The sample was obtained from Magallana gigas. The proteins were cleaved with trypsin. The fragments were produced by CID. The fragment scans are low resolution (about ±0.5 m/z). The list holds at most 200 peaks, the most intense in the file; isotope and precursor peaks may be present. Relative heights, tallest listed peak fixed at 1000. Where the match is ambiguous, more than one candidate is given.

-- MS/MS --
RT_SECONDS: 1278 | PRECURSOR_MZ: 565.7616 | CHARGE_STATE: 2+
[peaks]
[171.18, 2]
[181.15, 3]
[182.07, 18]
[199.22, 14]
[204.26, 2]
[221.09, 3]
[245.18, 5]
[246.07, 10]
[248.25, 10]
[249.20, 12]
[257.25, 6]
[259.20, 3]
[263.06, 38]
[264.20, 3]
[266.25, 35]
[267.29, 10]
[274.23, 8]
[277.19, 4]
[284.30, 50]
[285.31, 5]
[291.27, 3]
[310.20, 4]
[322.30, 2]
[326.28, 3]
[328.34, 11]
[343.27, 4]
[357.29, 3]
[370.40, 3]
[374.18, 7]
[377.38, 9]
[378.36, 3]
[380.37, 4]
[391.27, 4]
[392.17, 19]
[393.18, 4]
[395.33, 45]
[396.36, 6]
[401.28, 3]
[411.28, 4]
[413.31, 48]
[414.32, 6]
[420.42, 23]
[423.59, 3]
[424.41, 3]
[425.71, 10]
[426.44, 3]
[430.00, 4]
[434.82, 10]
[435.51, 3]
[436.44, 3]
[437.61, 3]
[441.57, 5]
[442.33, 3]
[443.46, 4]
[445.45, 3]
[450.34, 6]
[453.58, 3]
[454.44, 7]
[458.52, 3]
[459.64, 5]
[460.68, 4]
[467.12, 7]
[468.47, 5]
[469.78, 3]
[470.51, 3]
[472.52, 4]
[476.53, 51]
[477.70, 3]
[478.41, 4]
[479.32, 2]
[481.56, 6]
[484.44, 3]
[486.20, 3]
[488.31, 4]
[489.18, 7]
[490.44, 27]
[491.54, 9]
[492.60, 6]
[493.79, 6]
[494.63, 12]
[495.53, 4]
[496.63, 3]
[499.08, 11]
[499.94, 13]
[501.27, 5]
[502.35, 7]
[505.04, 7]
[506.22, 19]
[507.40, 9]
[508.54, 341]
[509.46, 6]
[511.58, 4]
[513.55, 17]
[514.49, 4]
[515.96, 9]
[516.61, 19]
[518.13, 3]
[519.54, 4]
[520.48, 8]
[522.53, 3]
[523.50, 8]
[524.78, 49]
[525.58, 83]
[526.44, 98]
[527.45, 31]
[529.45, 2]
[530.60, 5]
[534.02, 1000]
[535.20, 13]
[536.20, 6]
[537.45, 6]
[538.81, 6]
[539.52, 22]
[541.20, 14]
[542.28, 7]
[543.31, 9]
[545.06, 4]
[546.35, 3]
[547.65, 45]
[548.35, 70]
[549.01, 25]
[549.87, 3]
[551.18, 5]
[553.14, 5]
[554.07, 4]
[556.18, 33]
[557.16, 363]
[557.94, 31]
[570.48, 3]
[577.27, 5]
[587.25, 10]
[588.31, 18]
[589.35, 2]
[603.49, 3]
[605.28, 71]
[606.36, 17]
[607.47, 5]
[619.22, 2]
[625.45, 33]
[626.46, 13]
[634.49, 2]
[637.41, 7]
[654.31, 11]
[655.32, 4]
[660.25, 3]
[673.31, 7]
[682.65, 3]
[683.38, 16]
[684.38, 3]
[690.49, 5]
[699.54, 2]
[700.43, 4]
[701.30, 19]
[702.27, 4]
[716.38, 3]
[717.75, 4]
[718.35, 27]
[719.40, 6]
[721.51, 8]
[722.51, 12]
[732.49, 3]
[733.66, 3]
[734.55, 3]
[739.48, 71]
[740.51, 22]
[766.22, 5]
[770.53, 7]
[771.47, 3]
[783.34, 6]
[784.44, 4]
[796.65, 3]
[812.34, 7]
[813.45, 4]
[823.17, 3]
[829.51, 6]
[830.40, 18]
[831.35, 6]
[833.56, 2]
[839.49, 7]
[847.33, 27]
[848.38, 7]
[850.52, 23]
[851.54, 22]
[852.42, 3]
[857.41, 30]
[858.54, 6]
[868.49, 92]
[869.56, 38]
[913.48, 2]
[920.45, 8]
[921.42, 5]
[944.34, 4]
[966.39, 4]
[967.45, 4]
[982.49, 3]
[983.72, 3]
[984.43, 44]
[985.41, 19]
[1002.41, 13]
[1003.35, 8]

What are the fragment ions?
284.30 y(2)+ +HK | 413.31 y(3)+ +E | 526.44 y(4)+ +L | 625.45 y(5)+ +V | 739.48 y(6)+ +N | 868.49 y(7)+ +E | 508.54 y(8)++ +M[Oxidation] | 263.06 b(2)+ +DM[Oxidation] | 605.28 b(5)+ +ENV | 718.35 b(6)+ +L | 847.33 b(7)+ +E | 984.43 b(8)+ +H | 266.25 y(2)-H2O+ | 395.33 y(3)-H2O+ | 850.52 y(7)-H2O+ | 557.16 precursor-H2O++ | 396.36 y(3)-H2O+ iso1 | 414.32 y(3)+ iso1 | 527.45 y(4)+ iso1 | 606.36 b(5)+ iso1 | 626.46 y(5)+ iso1 | 719.40 b(6)+ iso1 | 740.51 y(6)+ iso1 | 848.38 b(7)+ iso1 | 869.56 y(7)+ iso1 | 985.41 b(8)+ iso1

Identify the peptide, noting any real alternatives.
DM[Oxidation]ENVLEHK
Confidence: 99%

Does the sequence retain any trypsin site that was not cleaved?
No missed cleavages.

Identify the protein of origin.
SHSP domain-containing protein (A0A8W8IZC7), residues 72 to 80; it is shared, with other genes numbering 2.